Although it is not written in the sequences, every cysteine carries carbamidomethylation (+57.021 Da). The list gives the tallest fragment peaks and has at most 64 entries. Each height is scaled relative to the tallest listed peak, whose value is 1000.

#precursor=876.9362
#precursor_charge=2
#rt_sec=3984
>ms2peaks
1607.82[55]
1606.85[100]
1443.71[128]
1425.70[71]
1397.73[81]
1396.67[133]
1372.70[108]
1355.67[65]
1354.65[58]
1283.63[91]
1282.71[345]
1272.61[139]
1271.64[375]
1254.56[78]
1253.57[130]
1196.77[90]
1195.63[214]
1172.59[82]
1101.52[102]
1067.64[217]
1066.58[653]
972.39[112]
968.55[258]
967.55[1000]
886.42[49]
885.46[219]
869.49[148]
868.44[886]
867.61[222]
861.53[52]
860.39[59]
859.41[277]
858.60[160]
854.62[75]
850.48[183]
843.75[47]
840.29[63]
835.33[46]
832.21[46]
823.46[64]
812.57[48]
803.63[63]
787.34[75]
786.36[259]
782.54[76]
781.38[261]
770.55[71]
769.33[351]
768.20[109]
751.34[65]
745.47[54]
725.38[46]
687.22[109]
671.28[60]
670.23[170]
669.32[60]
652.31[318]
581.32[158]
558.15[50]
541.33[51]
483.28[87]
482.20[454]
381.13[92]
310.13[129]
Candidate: GLDANSEVVSEAVTAYK 0.99
Modifications: none
Theoretical neutral mass: 1751.8578 Da
Precursor error: +0.1 ppm
Explained intensity: 85%
Protein match: Mannitol-1-phosphate 5-dehydrogenase (mtlD, P09424)
Species: Escherichia coli
Measured neutral mass: 1751.858 Da
Order not shown by the fragments: G1-A4
Peak labels:
| m/z | ion |
|---|---|
| 310.13 | y2 |
| 381.13 | y3 |
| 482.20 | y4 |
| 581.32 | y5 |
| 652.31 | y6 |
| 781.38 | y7 |
| 868.44 | y8 |
| 967.55 | y9 |
| 1066.58 | y10 |
| 1195.63 | y11 |
| 1282.71 | y12 |
| 1396.67 | y13 |
| 558.15 | b6 |
| 687.22 | b7 |
| 786.36 | b8 |
| 885.46 | b9 |
| 972.39 | b10 |
| 1101.52 | b11 |
| 1172.59 | b12 |
| 1271.64 | b13 |
| 1372.70 | b14 |
| 1443.71 | b15 |
| 1606.85 | b16 |
| 850.48 | y8-H2O |
| 725.38 | y14-H2O 2+ |
| 541.33 | b6-NH3 |
| 669.32 | b7-H2O |
| 670.23 | b7-NH3 |
| 769.33 | b8-NH3 |
| 1253.57 | b13-H2O |
| 1354.65 | b14-H2O |
| 1355.67 | b14-NH3 |
| 1425.70 | b15-H2O |
| 483.28 | y4 M+1 |
| 671.28 | b7-NH3 M+1 |
| 782.54 | y7 M+1 |
| 787.34 | b8 M+1 |
| 869.49 | y8 M+1 |
| 886.42 | b9 M+1 |
| 968.55 | y9 M+1 |
| 1067.64 | y10 M+1 |
| 1196.77 | y11 M+1 |
| 1272.61 | b13 M+1 |
| 1283.63 | y12 M+1 |
| 1397.73 | y13 M+1 |
| 1607.82 | b16 M+1 |

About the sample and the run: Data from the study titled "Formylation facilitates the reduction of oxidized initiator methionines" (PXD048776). The sample comes from Escherichia coli. Sample conditions: method: C18 nanoLC, Orbitrap Fusion Lumos, positive mode, DDA CID. Protease: trypsin. Which fragmentation method? CID. Fragments were measured at unit resolution, so match them within 0.5 m/z.